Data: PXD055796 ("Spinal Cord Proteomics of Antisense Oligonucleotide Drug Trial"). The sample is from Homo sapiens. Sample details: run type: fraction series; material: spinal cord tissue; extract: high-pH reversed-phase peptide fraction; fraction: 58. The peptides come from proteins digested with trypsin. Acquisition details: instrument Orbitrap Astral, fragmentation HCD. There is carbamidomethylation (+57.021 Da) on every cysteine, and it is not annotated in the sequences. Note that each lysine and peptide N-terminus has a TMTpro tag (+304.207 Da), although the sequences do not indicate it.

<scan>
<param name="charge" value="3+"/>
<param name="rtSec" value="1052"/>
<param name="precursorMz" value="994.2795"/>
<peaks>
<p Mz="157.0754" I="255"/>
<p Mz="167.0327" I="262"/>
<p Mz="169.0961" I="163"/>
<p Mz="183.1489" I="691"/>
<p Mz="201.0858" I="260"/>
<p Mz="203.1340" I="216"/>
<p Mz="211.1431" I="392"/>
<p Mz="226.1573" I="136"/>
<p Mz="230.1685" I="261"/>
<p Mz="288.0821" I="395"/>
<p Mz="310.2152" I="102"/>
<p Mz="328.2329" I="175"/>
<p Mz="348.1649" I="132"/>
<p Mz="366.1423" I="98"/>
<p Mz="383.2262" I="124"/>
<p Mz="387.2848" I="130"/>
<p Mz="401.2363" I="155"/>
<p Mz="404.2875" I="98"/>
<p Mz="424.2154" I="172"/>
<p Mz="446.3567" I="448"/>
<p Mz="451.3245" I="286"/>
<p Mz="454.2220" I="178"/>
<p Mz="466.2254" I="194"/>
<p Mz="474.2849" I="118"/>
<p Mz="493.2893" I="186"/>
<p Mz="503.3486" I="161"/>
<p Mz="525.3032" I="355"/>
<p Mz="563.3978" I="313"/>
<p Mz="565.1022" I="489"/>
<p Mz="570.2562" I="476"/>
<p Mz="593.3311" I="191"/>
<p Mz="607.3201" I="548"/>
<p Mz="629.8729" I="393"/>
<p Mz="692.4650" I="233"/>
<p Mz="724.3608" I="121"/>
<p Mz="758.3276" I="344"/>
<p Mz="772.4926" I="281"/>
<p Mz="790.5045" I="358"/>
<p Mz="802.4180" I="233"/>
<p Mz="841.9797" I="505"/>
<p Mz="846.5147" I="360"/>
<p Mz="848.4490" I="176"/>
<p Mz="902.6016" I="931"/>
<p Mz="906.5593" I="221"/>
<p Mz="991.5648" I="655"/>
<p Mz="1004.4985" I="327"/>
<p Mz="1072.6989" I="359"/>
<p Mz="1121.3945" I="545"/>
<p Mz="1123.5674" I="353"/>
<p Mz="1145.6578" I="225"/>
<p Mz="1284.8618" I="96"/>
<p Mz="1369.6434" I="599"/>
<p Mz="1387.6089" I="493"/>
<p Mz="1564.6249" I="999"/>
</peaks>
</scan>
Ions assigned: 310.2152 is internal PLV, 404.2875 is b1, 451.3245 is y1, 503.3486 is b2, 593.3311 is internal PGLDLP, 692.4650 is y3, 772.4926 is b5-H2O, 790.5045 is b5, 902.6016 is y5, 991.5648 is b8, 1072.6989 is y7, 1145.6578 is b10, 1284.8618 is y9
Call: VVLSSGSGPGLDLPLVLGLPLQLK (90%)
Modified residues: only the fixed ones | Monoisotopic mass: 2979.8233 Da | Error: -2.2 ppm | Bonds covered: 10 of 23 | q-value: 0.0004 | Taxon: Homo sapiens | Residues the ladder does not order: L3-S5, G6-G8, P9-G10, L11-L15, V16-L17, G18-L19, P20-L21, Q22-L23